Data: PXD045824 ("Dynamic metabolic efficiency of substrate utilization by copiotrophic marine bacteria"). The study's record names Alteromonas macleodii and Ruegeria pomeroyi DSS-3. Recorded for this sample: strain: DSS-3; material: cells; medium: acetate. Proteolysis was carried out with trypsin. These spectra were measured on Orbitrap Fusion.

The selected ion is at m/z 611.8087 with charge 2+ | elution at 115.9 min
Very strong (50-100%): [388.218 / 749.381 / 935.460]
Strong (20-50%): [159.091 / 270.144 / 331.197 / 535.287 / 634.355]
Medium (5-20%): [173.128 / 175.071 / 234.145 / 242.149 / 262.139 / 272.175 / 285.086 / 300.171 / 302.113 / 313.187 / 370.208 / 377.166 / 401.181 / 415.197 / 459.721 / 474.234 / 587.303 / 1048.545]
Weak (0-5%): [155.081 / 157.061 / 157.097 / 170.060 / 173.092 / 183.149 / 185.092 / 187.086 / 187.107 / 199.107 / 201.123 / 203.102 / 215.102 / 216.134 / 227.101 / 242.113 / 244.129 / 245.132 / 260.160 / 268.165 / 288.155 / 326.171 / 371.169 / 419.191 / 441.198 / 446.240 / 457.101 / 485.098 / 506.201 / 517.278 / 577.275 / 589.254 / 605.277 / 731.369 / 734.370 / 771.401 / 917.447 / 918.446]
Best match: SSIWDVFGPSK
Confidence: 99%
PTMs: none
Error: -0.1 ppm
Bonds covered: 8 of 10
Protein: Uncharacterized protein (SPO3431, Q5LMY1)
Protein positions: 56-66
Precursor neutral mass: 1221.603 Da
Stretches of unproven order: S10-K11
Fragment assignments: 234.145 y2, 331.197 y3, 388.218 y4, 535.287 y5, 634.355 y6, 749.381 y7, 935.460 y8, 1048.545 y9, 175.071 b2, 288.155 b3, 474.234 b4, 216.134 y2-H2O, 313.187 y3-H2O, 370.208 y4-H2O, 517.278 y5-H2O, 731.369 y7-H2O, 917.447 y8-H2O, 459.721 y8-NH3 2+, 157.061 b2-H2O, 270.144 b3-H2O, 260.160 a3, 446.240 a4, 155.081 internal-GP, 157.097 internal-PS-CO, 173.128 internal-SI-CO, 185.092 internal-PS, 187.107 internal-DV-CO, 201.123 internal-SI, 215.102 internal-DV, 242.113 internal-GPS, 272.175 internal-IW-CO, 300.171 internal-IW, 302.113 internal-WD, 401.181 internal-WDV, 415.197 internal-IWD, 419.191 internal-DVFG, 159.091 imm. W, 918.446 y8-H2O iso1